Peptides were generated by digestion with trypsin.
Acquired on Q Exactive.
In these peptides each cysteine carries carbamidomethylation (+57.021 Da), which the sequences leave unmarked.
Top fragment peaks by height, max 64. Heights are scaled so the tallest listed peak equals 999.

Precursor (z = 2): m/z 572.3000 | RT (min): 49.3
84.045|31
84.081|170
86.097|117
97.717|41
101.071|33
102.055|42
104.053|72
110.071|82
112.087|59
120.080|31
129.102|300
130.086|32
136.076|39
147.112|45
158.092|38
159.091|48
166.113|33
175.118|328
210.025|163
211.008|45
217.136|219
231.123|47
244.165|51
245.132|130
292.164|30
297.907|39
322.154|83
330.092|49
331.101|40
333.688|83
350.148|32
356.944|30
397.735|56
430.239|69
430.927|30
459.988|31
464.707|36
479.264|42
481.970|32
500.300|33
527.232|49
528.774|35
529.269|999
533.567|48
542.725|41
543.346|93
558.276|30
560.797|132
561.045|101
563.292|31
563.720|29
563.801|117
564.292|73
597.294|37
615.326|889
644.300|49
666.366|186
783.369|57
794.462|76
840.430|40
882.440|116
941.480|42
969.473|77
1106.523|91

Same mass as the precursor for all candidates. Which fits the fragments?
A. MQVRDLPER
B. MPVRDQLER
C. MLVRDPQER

C, MLVRDPQER. Matched b and y ions per candidate: 3 for A, 3 for B and 8 for C.

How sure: 98%
Fragment assignments: 84.045 [imm. E-H2O], 86.097 [imm. L/I], 101.071 [imm. Q], 102.055 [imm. E], 104.053 [imm. M], 112.087 [imm. R-NH3], 158.092 [y1-NH3], 175.118 [y1], 217.136 [a2], 245.132 [b2], 500.300 [b4], 529.269 [y4], 563.292 [p-H2O++], 615.326 [b5], 644.300 [y5], 783.369 [y6-NH3], 840.430 [b7], 882.440 [y7-NH3], 941.480 [a8], 969.473 [b8]